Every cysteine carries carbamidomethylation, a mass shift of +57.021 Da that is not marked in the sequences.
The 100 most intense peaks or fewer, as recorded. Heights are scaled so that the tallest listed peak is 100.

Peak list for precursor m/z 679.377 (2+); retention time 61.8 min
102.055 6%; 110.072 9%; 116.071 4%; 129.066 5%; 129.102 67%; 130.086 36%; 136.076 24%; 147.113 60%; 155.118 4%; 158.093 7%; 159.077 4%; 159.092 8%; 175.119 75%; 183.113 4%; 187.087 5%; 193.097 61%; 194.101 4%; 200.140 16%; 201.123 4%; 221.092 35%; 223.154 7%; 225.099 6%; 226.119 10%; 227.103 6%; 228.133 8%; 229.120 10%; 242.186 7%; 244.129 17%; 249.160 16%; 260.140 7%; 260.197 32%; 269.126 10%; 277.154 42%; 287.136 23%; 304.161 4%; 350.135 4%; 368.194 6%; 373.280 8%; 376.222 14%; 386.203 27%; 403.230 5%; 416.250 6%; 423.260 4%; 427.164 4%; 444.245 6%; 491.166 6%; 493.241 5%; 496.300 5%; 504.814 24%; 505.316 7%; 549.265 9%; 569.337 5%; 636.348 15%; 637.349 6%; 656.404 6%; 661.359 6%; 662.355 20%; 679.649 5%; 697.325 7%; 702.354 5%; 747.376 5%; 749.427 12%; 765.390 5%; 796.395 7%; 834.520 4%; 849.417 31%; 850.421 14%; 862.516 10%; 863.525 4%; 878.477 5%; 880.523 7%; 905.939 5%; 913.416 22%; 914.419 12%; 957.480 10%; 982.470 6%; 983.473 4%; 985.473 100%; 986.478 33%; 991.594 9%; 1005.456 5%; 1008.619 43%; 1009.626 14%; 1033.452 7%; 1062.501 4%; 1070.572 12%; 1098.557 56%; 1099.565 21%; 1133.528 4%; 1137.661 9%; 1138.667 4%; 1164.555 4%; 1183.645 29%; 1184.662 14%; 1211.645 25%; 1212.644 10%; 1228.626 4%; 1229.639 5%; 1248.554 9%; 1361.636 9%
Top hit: GYEPVRGPEILK
Certainty: confident
Modified residues: none; Formula: C62H100N16O18; Calculated mass: 1356.7402 Da; Bond coverage: 6 of 11; Species: Helicobacter cinaedi; Measured neutral mass: 1356.739 Da
Identified fragments:
m/z 102.06: imm. E
m/z 129.10: y1-H2O
m/z 130.09: y1-NH3
m/z 136.08: imm. Y
m/z 147.11: y1
m/z 193.10: a2
m/z 194.10: a2 isotope
m/z 221.09: b2
m/z 227.10: internal EP
m/z 242.19: y2-H2O
m/z 260.20: y2
m/z 350.14: b3
m/z 373.28: y3
m/z 493.24: b9++
m/z 496.30: y9-NH3++
m/z 504.81: y9++
m/z 505.32: y9++ isotope
m/z 569.34: y10++
m/z 636.35: internal PVRGPE
m/z 637.35: internal PVRGPE isotope
m/z 656.40: y6
m/z 702.35: b6
m/z 957.48: a9
m/z 985.47: b9
m/z 986.48: b9 isotope
m/z 991.59: y9-NH3
m/z 1008.62: y9
m/z 1009.63: y9 isotope
m/z 1098.56: b10
m/z 1099.57: b10 isotope
m/z 1137.66: y10
m/z 1138.67: y10 isotope
m/z 1183.65: a11
m/z 1211.65: b11
m/z 1212.64: b11 isotope

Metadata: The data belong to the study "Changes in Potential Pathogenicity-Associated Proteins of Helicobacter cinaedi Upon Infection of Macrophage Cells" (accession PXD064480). The biological material was derived from Helicobacter cinaedi CCUG 18818 = ATCC BAA-847. Sample details: strain: ATCC BAA-847. Proteins were proteolysed with trypsin. The mass spectrometer used for acquisition was Q Exactive HF.